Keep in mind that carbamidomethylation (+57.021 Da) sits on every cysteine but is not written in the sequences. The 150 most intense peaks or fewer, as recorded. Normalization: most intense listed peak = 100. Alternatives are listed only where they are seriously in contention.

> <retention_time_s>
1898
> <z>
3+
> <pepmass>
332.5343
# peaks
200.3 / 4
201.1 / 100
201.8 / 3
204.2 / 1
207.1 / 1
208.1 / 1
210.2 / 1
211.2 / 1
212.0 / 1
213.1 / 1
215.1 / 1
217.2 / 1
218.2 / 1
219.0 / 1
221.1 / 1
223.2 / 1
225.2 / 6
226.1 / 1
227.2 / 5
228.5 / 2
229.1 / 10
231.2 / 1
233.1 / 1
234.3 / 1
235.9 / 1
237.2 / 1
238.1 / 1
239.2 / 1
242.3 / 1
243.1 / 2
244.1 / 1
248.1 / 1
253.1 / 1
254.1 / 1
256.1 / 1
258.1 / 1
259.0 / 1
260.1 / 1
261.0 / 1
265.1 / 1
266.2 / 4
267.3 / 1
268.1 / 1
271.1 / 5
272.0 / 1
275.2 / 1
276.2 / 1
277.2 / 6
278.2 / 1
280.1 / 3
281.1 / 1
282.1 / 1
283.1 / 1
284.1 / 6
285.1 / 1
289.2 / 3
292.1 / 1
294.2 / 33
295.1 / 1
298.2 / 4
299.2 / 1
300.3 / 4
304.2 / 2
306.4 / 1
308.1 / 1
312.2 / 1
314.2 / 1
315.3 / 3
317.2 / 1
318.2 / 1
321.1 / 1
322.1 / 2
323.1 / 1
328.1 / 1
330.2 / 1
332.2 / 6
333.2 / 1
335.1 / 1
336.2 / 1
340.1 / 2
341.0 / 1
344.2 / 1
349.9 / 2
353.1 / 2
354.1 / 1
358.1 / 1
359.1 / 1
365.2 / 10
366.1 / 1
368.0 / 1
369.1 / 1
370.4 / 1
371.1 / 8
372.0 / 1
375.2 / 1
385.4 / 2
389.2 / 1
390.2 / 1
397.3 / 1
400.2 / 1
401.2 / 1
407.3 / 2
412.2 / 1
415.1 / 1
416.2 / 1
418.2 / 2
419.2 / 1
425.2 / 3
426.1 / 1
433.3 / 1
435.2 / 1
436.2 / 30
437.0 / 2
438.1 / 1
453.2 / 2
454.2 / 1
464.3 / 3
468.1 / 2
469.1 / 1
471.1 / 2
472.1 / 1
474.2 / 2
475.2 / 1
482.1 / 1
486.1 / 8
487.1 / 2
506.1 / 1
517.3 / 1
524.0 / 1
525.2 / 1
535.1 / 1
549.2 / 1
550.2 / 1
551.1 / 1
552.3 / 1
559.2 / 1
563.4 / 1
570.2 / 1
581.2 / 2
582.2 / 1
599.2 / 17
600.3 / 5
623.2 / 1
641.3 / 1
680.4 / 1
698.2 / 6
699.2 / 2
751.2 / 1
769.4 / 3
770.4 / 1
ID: LLAVLDSHK (0.99)
Precursor error: -0.1 ppm | Explained intensity: 20% | Protein match: Putative ADP-ribose pyrophosphatase YjhB (yjhB, C0SPC3) | Position in protein: 129-137 | Precursor neutral mass: 994.581 Da
Fragment annotation:
* 284.1 = y2
* 371.1 = y3
* 486.1 = y4
* 599.2 = y5
* 300.3 = y5^2
* 698.2 = y6
* 769.4 = y7
* 227.2 = b2
* 298.2 = b3
* 425.2 = b8^2
* 468.1 = y4-H2O
* 280.1 = b3-H2O
* 372.0 = y3 isotope
* 487.1 = y4 isotope
* 600.3 = y5 isotope
* 699.2 = y6 isotope
* 770.4 = y7 isotope

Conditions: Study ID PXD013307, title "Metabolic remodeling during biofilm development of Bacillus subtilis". In terms of species, the sample is from Bacillus subtilis subsp. subtilis NCIB 3610 = ATCC 6051 = DSM 10. Sample conditions: strain: NCIB 3610; material: pellicle biofilm cells; time: 32 h. Digest: trypsin. The fragmentation method was HCD. Low-resolution MS/MS; allow 0.5 m/z on fragment masses.